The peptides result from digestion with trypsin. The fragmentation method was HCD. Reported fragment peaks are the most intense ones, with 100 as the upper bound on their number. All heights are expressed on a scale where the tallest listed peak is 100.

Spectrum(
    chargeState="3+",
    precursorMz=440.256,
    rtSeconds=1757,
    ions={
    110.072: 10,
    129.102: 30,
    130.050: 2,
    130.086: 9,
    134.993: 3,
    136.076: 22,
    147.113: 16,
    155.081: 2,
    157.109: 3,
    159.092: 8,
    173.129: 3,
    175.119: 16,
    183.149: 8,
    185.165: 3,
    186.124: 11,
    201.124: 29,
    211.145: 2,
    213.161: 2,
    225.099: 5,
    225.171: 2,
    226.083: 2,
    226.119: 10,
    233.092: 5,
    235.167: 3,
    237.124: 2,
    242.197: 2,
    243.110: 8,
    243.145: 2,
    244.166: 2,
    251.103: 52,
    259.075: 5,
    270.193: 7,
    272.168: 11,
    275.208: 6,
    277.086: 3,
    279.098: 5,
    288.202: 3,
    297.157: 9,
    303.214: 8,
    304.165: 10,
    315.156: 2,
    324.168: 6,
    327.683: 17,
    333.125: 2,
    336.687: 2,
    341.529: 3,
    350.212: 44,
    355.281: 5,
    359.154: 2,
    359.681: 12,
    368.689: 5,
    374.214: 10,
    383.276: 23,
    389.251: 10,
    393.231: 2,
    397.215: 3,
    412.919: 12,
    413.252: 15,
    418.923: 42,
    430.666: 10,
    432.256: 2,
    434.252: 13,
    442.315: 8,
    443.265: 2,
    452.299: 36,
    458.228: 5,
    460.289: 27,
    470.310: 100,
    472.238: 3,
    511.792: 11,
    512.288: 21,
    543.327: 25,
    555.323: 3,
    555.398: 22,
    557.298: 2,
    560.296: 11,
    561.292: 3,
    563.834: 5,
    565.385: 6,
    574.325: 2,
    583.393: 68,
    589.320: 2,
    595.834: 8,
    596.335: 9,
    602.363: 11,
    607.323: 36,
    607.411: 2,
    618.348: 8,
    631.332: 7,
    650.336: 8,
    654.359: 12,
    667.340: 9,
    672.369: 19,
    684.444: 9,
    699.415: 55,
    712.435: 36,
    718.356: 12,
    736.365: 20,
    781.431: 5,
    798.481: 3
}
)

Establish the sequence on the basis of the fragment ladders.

Precursor (3+) at m/z 440.256: neutral mass 1317.746 Da.

The y ions, taken from the C-terminus, build up from water plus a proton (19.018):
y1 147.113: +128.095 = K
y2 275.208: +128.095 = K
y3 389.251: +114.043 = N
y4 460.289: +71.038 = A
y5 607.323: +147.034 = M(+15.99)
y6 736.365: +129.042 = E
Last y -> MH+ (whole peptide): 582.39 = a gap, not read here

b ions in order from the N-terminus, measured from a proton (1.007):
b2 270.193: +269.186 = a gap that fits L/I + R (order open)
b3 383.276: +113.083 = L/I
b4 470.310: +87.034 = S
b5 583.393: +113.083 = L/I
b6 712.435: +129.042 = E

Putting the steps together: {269.186}LSLEM(ox)ANKK. This is not a full sequence. Leu and Ile weigh the same, so both are written L.

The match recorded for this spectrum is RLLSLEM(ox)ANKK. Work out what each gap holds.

The gap of 269.186 is RL, calculated 269.185.
The whole peptide comes to 1317.744 Da, against 1317.746 measured.

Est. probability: 0.99
Fragment assignments:
mz,ion
147.113,y1
275.208,y2
389.251,y3
460.289,y4
607.323,y5
304.165,y5++
736.365,y6
368.689,y6++
270.193,b2
383.276,b3
470.310,b4
583.393,b5
712.435,b6
129.102,y1-H2O
130.086,y1-NH3
443.265,y4-NH3
543.327,y5-CH4SO
272.168,y5-CH4SO++
672.369,y6-CH4SO
718.356,y6-H2O
336.687,y6-CH4SO++
359.681,y6-H2O++
452.299,b4-H2O
565.385,b5-H2O
242.197,a2
355.281,a3
442.315,a4
555.398,a5
684.444,a6
418.923,precursor-CH4SO+++
434.252,precursor-H2O+++
333.125,M(ox)AN internal